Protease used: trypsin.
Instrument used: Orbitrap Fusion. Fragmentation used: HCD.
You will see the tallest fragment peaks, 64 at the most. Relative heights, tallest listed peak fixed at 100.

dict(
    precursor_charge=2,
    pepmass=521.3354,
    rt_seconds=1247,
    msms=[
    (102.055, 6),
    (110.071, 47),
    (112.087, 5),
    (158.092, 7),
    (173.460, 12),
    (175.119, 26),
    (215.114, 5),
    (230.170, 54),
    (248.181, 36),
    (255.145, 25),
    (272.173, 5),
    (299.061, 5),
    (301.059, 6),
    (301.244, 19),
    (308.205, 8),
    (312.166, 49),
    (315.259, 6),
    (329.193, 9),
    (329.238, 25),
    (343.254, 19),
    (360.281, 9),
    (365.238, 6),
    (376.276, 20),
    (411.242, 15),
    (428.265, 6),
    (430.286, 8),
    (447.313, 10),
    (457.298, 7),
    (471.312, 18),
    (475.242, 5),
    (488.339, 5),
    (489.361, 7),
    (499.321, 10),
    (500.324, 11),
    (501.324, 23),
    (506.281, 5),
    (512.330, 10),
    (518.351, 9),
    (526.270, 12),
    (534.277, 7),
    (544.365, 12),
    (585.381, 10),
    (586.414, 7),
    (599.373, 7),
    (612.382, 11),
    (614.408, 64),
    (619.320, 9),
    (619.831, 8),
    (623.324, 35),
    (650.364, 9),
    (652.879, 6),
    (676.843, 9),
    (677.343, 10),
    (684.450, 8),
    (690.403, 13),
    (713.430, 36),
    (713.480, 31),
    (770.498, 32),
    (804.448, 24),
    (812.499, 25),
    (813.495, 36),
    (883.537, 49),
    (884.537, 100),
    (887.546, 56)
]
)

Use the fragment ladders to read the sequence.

Precursor: m/z 521.3354; charge: 2+; neutral mass: 1040.656 Da.

y-ion series, C-terminus onward, starting at 19.018 (water plus a proton):
y1 175.119: +156.101 = R
y2 272.173: +97.054 = P
y3 329.193: +57.020 = G
y4 428.265: +99.072 = V
y6 612.382: +184.117 = a gap consistent with A + L/I
y7 713.430: +101.048 = T
MH+ minus the last y ion: 328.23 = V with the terminal +229.16

b series, N-terminal end first, starting from the mass of a proton (1.007):
b1 329.238: +328.231 = V with the terminal +229.16
b2 430.286: +101.048 = T
b3 501.324: +71.038 = A
b4 614.408: +113.084 = L/I
b5 713.480: +99.072 = V
b6 770.498: +57.018 = G
From the final b ion to the full peptide (MH+, water subtracted): 253.15 = a gap consistent with P + R

Peptide match (+229.16)-VTALVGPR; calc. mass 1040.655 Da. The steps do not tell L from I, so the letters chosen there are not shown by the ladders.

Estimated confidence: very high
Ions assigned: 112.087 -> imm(R-NH3) | 158.092 -> y_1-NH3 | 175.119 -> y_1 | 230.170 -> whole tag | 255.145 -> y_2-NH3 | 272.173 -> y_2 | 301.244 -> a_1 | 312.166 -> y_3-NH3 | 329.193 -> y_3 | 329.238 -> b_1 | 428.265 -> y_4 | 430.286 -> b_2 | 501.324 -> b_3 | 512.330 -> p-H2O++ | 586.414 -> a_4 | 612.382 -> y_6 | 614.408 -> b_4 | 713.430 -> y_7 | 713.480 -> b_5 | 770.498 -> b_6
Probable co-eluting peptide: (+229.16)-LLEVEHPAAK(+229.16), 3+, precursor 522.32. Ions: 376.276 -> y_1 | 447.313 -> y_2 | 518.351 -> y_3 | 585.381 -> b_3 | 684.450 -> b_4 | 813.495 -> b_5